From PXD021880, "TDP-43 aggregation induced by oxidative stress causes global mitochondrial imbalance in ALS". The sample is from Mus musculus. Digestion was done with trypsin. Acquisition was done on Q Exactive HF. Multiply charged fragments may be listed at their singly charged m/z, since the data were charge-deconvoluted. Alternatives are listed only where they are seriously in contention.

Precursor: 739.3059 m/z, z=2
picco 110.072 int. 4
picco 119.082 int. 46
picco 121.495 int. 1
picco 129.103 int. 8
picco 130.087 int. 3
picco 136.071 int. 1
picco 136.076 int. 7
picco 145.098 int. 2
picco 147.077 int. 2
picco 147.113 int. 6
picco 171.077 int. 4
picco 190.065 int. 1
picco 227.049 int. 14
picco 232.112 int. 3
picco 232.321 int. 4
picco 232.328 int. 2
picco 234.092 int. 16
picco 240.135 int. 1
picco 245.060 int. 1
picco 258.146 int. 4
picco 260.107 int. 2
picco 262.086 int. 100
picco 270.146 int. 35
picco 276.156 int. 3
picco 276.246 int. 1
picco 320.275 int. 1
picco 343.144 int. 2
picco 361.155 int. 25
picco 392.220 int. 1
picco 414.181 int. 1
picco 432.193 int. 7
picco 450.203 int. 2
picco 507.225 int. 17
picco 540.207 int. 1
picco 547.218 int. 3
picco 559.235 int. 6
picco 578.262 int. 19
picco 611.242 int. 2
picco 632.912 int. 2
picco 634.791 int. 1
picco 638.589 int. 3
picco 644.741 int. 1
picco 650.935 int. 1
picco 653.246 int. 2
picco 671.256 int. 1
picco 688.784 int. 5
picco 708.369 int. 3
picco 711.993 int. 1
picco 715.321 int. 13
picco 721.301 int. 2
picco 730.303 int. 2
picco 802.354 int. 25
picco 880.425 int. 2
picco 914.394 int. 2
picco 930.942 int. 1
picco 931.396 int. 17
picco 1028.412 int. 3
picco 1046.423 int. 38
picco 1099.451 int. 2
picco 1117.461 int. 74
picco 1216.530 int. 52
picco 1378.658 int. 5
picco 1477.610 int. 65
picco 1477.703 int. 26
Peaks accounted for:
imm. H: 110.072
y1-H2O+: 129.103
y1-NH3+: 130.087
y1+: 147.113
internal C[+57.0215]V-CO: 232.112
a2+: 234.092
y2-H2O+: 258.146
internal C[+57.0215]V: 260.107
b2+: 262.086
y2+: 276.156
b3-H2O+: 343.144
b3+: 361.155
b4-H2O+: 414.181
b4+: 432.193
y3+: 450.203
y4+: 507.225
b5+: 547.218
y10++: 559.235
y5+: 578.262
y12++: 688.784
y6+: 715.321
p-H2O++: 730.303
y7+: 802.354
y8+: 931.396
b10+: 1028.412
y9+: 1046.423
y10-H2O+: 1099.451
y10+: 1117.461
y11+: 1216.530
p+: 1477.610
Peptide matches:
1. TC[+57.0215]VADESHAGC[+71.0371]EK 0.90
Modifications: carbamidomethylation on C2 and propionamide on C11; Calculated mass: 1476.5973 Da; Precursor error: -0.1 ppm; Backbone bonds with an ion: 12 of 12; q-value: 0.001; Source protein: Albumin (ALB, P02769); Taxon: Bos taurus